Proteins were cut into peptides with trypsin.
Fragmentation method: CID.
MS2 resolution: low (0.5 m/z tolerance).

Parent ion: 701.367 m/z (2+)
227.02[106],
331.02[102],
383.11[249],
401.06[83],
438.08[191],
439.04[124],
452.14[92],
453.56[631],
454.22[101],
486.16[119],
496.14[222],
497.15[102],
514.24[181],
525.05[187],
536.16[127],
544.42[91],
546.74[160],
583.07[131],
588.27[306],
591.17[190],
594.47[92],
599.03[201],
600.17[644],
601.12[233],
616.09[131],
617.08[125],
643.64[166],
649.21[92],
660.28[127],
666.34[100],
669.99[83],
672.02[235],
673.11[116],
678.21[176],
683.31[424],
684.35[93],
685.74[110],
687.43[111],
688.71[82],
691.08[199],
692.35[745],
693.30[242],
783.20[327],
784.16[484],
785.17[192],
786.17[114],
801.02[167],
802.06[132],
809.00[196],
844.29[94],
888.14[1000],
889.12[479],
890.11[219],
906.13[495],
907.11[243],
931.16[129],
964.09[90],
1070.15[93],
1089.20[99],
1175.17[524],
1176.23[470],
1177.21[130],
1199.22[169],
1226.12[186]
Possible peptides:
1) LLSSISEFSSFGK - secure, 99%
Modifications: none
Monoisotopic mass: 1400.7187 Da
Intensity explained: 40%
Bonds covered: 7 of 12
Order taken from the database: S10-K13
Peaks accounted for:
m/z 227.02: b2
m/z 383.11: b4-H2O
m/z 401.06: b4
m/z 438.08: y4
m/z 486.16: a5
m/z 496.14: b5-H2O
m/z 514.24: b5
m/z 525.05: y5
m/z 583.07: b6-H2O
m/z 588.27: y11²⁺
m/z 672.02: y6
m/z 673.11: y6 M+1
m/z 692.35: precursor-H2O²⁺
m/z 801.02: y7
m/z 888.14: y8
m/z 889.12: y8 M+1
m/z 964.09: b9
m/z 1175.17: y11
m/z 1176.23: y11 M+1